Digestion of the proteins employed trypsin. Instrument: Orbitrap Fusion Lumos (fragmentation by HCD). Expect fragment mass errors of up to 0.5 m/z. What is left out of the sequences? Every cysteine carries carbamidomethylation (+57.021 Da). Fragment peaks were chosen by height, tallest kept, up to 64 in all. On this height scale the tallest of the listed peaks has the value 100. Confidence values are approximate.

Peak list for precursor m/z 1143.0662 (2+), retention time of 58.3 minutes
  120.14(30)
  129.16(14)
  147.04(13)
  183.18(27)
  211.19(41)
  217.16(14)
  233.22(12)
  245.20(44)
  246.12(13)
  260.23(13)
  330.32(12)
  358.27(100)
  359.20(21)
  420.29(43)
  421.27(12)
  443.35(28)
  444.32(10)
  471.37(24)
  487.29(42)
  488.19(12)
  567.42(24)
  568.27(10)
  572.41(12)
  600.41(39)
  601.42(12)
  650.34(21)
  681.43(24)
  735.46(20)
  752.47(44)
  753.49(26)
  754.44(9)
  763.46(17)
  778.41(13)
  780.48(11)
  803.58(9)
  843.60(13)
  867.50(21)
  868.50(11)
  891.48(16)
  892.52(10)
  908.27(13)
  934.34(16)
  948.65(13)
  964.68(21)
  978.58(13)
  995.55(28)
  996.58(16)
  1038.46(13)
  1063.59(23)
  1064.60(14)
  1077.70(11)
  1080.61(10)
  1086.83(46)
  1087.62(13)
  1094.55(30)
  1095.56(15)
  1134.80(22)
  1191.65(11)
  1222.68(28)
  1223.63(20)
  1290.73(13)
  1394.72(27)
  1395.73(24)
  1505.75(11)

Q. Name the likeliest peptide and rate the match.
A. LPFIEYQGDKVQDANFCIK
Chance of being right: 99%

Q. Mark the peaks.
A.
* 120.14 = imm F
* 129.16 = y1-H2O+
* 147.04 = y1+
* 183.18 = a2+
* 211.19 = b2+
* 260.23 = y2+
* 330.32 = a3+
* 358.27 = b3+
* 359.20 = b3+ iso1
* 420.29 = y3+
* 421.27 = y3+ iso1
* 443.35 = a4+
* 471.37 = b4+
* 567.42 = y4+
* 568.27 = y4+ iso1
* 572.41 = a5+
* 600.41 = b5+
* 601.42 = b5+ iso1
* 681.43 = y5+
* 735.46 = a6+ or y6-NH3+
* 752.47 = y6+
* 753.49 = y6+ iso1
* 763.46 = b6+
* 843.60 = y14++
* 867.50 = y7+
* 868.50 = y7+ iso1
* 891.48 = b7+
* 892.52 = b7+ iso1
* 908.27 = y15++
* 948.65 = b8+
* 964.68 = y16++
* 978.58 = y8-NH3+
* 995.55 = y8+
* 996.58 = y8+ iso1
* 1063.59 = b9+
* 1064.60 = b9+ iso1
* 1086.83 = y18++
* 1094.55 = y9+
* 1095.56 = y9+ iso1
* 1191.65 = b10+
* 1222.68 = y10+
* 1223.63 = y10+ iso1
* 1290.73 = b11+
* 1394.72 = y12+
* 1395.73 = y12+ iso1
* 1505.75 = y13-NH3+

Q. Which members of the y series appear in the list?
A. y1, y2, y3, y4, y5, y6, y7, y8, y9, y10, y12, y14, y15, y16 and y18.

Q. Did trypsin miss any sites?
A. The chain stayed uncut after K10, which makes 1.

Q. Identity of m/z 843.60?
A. The ion y14++ gives the peak at m/z 843.60; it corresponds to the last 14 residues (YQGDKVQDANFCIK), charge 2+.